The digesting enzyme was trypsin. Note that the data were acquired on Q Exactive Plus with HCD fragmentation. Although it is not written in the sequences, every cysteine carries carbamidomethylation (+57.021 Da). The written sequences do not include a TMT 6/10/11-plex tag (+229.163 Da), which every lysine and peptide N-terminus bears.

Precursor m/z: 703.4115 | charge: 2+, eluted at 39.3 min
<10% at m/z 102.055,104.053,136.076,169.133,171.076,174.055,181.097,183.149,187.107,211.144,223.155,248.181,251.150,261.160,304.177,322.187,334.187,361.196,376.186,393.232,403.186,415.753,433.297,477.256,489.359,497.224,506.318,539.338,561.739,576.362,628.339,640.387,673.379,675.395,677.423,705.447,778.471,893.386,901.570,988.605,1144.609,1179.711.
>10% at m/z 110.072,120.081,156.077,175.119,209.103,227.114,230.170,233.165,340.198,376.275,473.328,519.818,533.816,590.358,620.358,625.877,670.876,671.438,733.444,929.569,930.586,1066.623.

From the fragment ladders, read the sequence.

In neutral form, the 2+ precursor at m/z 703.4115 has a mass of 1404.808 Da.

Beginning at water plus a proton (19.018), read the y ions from the C-terminus:
y1 156.077: +137.059 = H
y2 227.114: +71.037 = A
y3 340.198: +113.084 = L/I
y4 477.256: +137.058 = H
y6 673.379: +196.123 = possibly P + V (order not shown)
Intact peptide (MH+) less the final y ion: 732.44 = an unassigned stretch

b ions, from the N-terminus, starting at a proton (1.007):
b1 393.232: +392.225 = Y with the terminal +229.16
b2 506.318: +113.086 = L/I
b3 620.358: +114.040 = N
b4 733.444: +113.086 = L/I
b6 929.569: +196.125 = possibly P + V (order not shown)
b7 1066.623: +137.054 = H
b8 1179.711: +113.088 = L/I
Remaining mass between the last b ion and MH+ - H2O: 208.09 = possibly A + H (order not shown)

Putting the steps together: YLNL<196.125>HLAH. This is not a full sequence. Leu and Ile weigh the same, so both are written L.

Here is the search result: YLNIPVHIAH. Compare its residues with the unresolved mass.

Gap 196.125 -> PV (196.121)
The peptide's calculated mass is 1404.808 Da.

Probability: 99%
Assignments:
110.072	imm H
136.076	imm Y
156.077	y1
183.149	int(IP-CO)
209.103	y2-H2O
211.144	int(IP)
223.155	int(HI-CO)
227.114	y2
230.170	intact tag
251.150	int(HI)
322.187	y3-H2O
334.187	int(PVH)
340.198	y3
393.232	b1
477.256	y4
506.318	b2
533.816	b7++
590.358	b8++
620.358	b3
625.877	b9++
673.379	y6
705.447	a4
733.444	b4
901.570	a6
929.569	b6
1066.623	b7
1179.711	b8